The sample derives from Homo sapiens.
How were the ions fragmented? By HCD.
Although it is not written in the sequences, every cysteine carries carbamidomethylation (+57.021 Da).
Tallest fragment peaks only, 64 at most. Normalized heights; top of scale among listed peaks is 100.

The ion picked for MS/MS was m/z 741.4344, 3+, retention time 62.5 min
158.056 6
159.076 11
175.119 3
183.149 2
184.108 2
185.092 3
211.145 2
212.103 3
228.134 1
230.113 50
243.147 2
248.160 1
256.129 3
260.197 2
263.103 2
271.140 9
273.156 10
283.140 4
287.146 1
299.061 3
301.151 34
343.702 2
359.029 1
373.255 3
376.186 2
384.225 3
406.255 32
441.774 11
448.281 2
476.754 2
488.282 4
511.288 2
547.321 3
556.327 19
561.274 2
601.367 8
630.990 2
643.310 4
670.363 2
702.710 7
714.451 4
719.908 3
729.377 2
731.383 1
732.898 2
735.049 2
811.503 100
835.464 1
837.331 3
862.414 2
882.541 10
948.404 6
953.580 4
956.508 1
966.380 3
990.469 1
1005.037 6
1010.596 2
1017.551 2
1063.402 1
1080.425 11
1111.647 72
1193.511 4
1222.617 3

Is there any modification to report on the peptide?
No.

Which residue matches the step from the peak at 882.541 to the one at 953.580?
The distance between the peaks is 71.039, which fits the residue mass of alanine (A), 71.037.

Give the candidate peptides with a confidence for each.
QTRVNAAKNKTGAAPIIDVVR
Conf.: 90%

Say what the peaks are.
175.119 (y1), 373.255 (y3), 488.282 (y4), 601.367 (y5), 714.451 (y6), 811.503 (y7), 406.255 (y7^2), 882.541 (y8), 441.774 (y8^2), 953.580 (y9), 1010.596 (y10), 230.113 (b2), 243.147 (b4^2), 670.363 (b6), 212.103 (b2-H2O), 1111.647 (precursor^2), 159.076 (TG internal), 183.149 (PI-CO internal), 211.145 (PI internal), 301.151 (TGAA internal)

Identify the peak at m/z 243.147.
You are looking at b4^2 at m/z 243.147, which corresponds to the first 4 residues (QTRV), charge 2+.

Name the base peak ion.
Assignment for m/z 811.503: y7, i.e. the last 7 residues (PIIDVVR), charge 1+.

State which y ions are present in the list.
y1, y3, y4, y5, y6, y7, y8, y9 and y10.